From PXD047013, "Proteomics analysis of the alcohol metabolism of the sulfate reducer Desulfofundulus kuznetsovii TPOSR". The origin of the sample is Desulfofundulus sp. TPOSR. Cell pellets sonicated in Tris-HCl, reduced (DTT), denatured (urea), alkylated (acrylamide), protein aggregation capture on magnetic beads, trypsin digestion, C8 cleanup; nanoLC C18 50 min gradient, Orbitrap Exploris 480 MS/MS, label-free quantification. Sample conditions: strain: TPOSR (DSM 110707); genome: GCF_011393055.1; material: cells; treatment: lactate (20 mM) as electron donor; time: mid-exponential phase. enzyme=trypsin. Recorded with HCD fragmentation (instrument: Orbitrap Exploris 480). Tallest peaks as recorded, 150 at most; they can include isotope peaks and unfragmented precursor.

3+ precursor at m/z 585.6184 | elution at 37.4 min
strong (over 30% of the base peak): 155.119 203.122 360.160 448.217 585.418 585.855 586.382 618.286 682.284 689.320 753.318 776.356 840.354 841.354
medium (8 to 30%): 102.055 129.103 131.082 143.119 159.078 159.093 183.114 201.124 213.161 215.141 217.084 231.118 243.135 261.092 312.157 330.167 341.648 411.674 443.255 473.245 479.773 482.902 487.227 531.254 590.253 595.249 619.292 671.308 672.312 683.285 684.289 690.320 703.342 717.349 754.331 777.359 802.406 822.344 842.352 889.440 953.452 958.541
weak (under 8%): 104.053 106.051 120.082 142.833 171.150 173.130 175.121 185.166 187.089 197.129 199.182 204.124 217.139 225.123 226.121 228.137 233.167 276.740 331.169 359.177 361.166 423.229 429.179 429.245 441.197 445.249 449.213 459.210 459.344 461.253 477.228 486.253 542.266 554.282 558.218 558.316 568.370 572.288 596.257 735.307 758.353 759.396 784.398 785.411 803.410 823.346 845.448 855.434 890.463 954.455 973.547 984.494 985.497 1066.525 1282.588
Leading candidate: VMEISELLSASM[+15.9949]GRES [likely, 80%]; else VMELSELLSASM[+15.9949]GRES [unlikely, 15%]
I/L variants: identical fragment masses.
Observed mass: 1753.833 Da
Peaks accounted for, taking the likeliest candidate: {"106.051": "y1 +S", "448.217": "y4 +GRE", "595.249": "y5 +M[+15.9949]", "682.284": "y6 +S", "341.648": "y6++", "753.318": "y7 +A", "840.354": "y8 +S", "953.452": "y9 +L", "477.228": "y9++", "1066.525": "y10 +L", "1282.588": "y12 +SE", "231.118": "b2 +VM", "360.160": "b3 +E", "473.245": "b4 +I", "689.320": "b6 +SE", "802.406": "b7 +L", "217.084": "y2-H2O", "531.254": "y5-CH4SO", "618.286": "y6-CH4SO", "735.307": "y7-H2O", "776.356": "y8-CH4SO", "822.344": "y8-H2O", "411.674": "y8-H2O++", "889.440": "y9-CH4SO", "542.266": "b5-H2O", "671.308": "b6-H2O", "784.398": "b7-H2O", "203.122": "a2", "445.249": "a4", "131.082": "int SA-CO", "159.078": "int SA", "173.130": "int IS-CO", "183.114": "int IS-H2O", "201.124": "int IS", "215.141": "int EI-CO", "225.123": "int EI-H2O", "243.135": "int EI", "261.092": "int ME", "312.157": "int EIS-H2O", "330.167": "int EIS", "361.166": "int M[+15.9949]GR", "443.255": "int ISEL", "459.210": "int EISE", "102.055": "imm. E", "104.053": "imm. M", "204.124": "a2 isotope", "331.169": "int EIS isotope", "596.257": "y5 isotope", "619.292": "y6-CH4SO isotope", "672.312": "b6-H2O isotope", "683.285": "y6 isotope", "684.289": "y6 2nd isotope", "690.320": "b6 isotope", "777.359": "y8-CH4SO isotope", "803.410": "b7 isotope", "823.346": "y8-H2O isotope", "841.354": "y8 isotope", "842.352": "y8 2nd isotope", "954.455": "y9 isotope"}